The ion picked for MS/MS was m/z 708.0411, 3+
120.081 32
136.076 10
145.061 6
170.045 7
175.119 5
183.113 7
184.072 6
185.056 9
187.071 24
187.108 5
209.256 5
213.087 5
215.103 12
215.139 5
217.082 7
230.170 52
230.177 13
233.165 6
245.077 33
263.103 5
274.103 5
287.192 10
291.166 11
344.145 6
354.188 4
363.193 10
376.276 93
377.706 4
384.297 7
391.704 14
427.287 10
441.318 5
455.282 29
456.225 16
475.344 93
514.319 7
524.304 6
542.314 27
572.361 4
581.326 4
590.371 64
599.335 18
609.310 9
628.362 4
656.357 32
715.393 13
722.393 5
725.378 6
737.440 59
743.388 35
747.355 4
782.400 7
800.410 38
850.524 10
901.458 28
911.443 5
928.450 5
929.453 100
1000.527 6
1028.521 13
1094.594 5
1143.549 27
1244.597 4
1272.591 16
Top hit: [TMT6plex]-GPASGGSGEVDELFDVK[TMT6plex], probability 99%
Formula: C87[13C]8H150N20[15N]2O32
Bonds covered: 15 of 16
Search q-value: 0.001
From protein: Coatomer subunit epsilon (COPE, O14579)
Residues: 7-23
Taxon: Homo sapiens
Observed mass: 2121.101 Da
Peptide ends: one end was not made by the enzyme
Residues whose order the peaks leave open: P2-A3
Fragment assignments:
120.081 32 imm(F)
136.076 10 ?
145.061 6 internal-SG
170.045 7 ?
175.119 5 ?
183.113 7 ?
184.072 6 ?
185.056 9 ?
187.071 24 internal-GE
187.108 5 internal-VD-CO
209.256 5 ?
213.087 5 ?
215.103 12 internal-VD
215.139 5 ?
217.082 7 internal-DE-CO
230.170 52 intact tag
230.177 13 ?
233.165 6 ?
245.077 33 internal-DE
263.103 5 internal-FD
274.103 5 internal-SGE
287.192 10 b1
291.166 11 ?
344.145 6 internal-EVD
354.188 4 ?
363.193 10 ?
376.276 93 y1
377.706 4 ?
384.297 7 ?
391.704 14 ?
427.287 10 a3
441.318 5 ?
455.282 29 b3
456.225 16 ?
475.344 93 y2
514.319 7 a4
524.304 6 b4-H2O
542.314 27 b4
572.361 4 y3-H2O
581.326 4 b5-H2O
590.371 64 y3
599.335 18 b5
609.310 9 ?
628.362 4 a6
656.357 32 b6
715.393 13 a7
722.393 5 ?
725.378 6 b7-H2O
737.440 59 y4
743.388 35 b7
747.355 4 ?
782.400 7 b8-H2O
800.410 38 b8
850.524 10 y5
901.458 28 a9
911.443 5 b9-H2O
928.450 5 ?
929.453 100 b9
1000.527 6 a10
1028.521 13 b10
1094.594 5 y7
1143.549 27 b11
1244.597 4 a12
1272.591 16 b12

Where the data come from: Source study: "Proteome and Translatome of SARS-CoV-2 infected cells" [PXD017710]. Source species: Homo sapiens. Sample details: run type: fraction series; material: cells; fraction: 3. Peptides were produced with trypsin as the protease. The spectra come from Q Exactive HF, and fragmentation was by HCD.